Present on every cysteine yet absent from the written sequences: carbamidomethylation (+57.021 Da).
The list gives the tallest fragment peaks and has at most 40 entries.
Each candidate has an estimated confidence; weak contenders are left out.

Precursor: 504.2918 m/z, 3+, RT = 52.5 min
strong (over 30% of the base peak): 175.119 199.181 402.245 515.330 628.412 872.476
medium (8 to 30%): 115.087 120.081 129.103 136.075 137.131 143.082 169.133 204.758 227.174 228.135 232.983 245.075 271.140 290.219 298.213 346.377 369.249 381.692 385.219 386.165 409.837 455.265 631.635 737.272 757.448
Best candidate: LIAAQAADELLNIR (99%)
Monoisotopic mass: 1509.8515 Da; Precursor error: +1.4 ppm; Intensity explained: 72%; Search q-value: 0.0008; Measured neutral mass: 1509.854 Da; Residues the ladder does not order: Q5-A7, N12-I13
Peaks accounted for:
ion	m/z
internal AA-CO	115.087
internal AA	143.082
y(1)	175.119
a(2)	199.181
b(2)	227.174
internal LN	228.135
internal DE	245.075
internal AAQ	271.140
b(3)	298.213
b(4)	369.249
y(3)-NH3	385.219
internal QAAD	386.165
y(3)	402.245
y(4)	515.330
y(5)	628.412
y(6)	757.448
y(7)	872.476

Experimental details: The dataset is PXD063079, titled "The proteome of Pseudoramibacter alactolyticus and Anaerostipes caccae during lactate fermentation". The study's record names Anaerostipes caccae and Pseudoramibacter alactolyticus. Sample conditions: material: cells; time: mid-exponential phase. The digest was prepared with trypsin. Mass spectrometer: Q Exactive. Fragmentation method: HCD.